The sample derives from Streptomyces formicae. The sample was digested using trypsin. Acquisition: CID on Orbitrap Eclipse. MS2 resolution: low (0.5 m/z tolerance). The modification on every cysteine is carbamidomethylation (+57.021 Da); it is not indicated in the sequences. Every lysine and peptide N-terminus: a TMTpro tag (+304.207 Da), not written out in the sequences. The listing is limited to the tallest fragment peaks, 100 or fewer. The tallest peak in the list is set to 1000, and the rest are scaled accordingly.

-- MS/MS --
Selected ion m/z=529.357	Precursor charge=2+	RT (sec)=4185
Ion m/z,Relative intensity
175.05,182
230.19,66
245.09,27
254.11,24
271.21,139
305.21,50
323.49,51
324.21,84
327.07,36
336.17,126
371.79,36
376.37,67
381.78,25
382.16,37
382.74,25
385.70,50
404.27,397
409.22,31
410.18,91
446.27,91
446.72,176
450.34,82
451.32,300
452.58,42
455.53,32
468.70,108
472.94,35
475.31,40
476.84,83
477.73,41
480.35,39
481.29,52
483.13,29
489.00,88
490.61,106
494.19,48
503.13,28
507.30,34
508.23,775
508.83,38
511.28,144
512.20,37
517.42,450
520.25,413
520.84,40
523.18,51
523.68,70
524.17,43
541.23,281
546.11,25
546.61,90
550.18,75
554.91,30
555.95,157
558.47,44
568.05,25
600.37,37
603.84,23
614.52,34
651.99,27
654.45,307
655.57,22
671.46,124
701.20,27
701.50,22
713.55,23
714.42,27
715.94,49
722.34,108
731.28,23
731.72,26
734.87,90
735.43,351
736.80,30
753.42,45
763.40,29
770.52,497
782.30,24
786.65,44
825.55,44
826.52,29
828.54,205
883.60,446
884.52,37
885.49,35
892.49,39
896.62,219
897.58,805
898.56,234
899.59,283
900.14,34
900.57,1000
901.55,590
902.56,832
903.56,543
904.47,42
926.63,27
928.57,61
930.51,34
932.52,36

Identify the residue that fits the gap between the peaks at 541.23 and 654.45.
A difference of 113.22 is observed; it matches leucine or isoleucine (L/I), residue mass 113.08.

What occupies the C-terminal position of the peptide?
Arginine, i.e. R.

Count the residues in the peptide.
Number of residues: 7.

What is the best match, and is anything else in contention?
VLPGVLR [almost certain]

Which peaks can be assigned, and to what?
175.05 = y1 | 541.23 = y5 | 654.45 = y6 | 404.27 = b1 | 517.42 = b2 | 671.46 = b4 | 770.52 = b5 | 883.60 = b6 | 376.37 = a1 | 271.21 = y2-17 or y5(2+) | 520.25 = precursor-18(2+) | 655.57 = y6 13C | 884.52 = b6 13C